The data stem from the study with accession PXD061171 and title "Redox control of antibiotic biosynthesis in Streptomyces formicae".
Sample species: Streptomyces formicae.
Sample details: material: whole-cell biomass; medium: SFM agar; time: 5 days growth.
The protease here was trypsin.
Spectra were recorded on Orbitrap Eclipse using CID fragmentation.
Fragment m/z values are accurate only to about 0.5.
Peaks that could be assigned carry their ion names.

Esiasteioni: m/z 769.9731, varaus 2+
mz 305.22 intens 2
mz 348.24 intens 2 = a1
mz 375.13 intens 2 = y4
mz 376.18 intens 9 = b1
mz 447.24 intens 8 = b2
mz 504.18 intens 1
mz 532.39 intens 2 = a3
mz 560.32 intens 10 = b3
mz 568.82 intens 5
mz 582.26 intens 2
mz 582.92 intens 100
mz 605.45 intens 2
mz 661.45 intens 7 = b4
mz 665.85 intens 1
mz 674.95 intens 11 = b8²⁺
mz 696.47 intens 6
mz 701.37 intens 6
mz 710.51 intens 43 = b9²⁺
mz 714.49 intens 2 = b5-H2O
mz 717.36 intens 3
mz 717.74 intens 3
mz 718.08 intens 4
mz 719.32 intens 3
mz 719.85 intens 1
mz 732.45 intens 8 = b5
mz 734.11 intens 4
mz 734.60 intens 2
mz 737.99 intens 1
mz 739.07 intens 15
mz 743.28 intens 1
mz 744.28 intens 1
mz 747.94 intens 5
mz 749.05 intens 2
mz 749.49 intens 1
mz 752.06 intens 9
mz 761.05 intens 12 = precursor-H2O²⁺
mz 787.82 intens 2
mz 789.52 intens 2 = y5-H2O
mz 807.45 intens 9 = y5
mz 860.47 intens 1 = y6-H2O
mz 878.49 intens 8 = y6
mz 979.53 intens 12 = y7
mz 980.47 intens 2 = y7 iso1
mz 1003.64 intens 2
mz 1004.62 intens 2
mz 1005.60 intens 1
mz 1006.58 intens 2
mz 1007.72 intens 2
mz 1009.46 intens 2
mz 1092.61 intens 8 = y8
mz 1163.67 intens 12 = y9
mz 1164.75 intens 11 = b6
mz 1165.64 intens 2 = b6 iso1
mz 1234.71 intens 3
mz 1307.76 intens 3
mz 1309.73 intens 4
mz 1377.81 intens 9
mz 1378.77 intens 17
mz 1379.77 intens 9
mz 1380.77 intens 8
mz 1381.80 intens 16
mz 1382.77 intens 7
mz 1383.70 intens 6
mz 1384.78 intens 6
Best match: (+304.21)-AALTAK(+304.21)PSAT
Conf.: 99%
Modifications: a TMTpro tag on the N-terminus and a TMTpro tag on K6; Formula: C56[13C]14H121N13[15N]4O20; Source protein: Uncharacterized protein (KY5_3090, A0A291Q967); Species: Streptomyces formicae; Precursor neutral mass: 1537.932 Da; Peptide ends: one end was not made by the enzyme; Order not fixed by the main ion series: P7-S8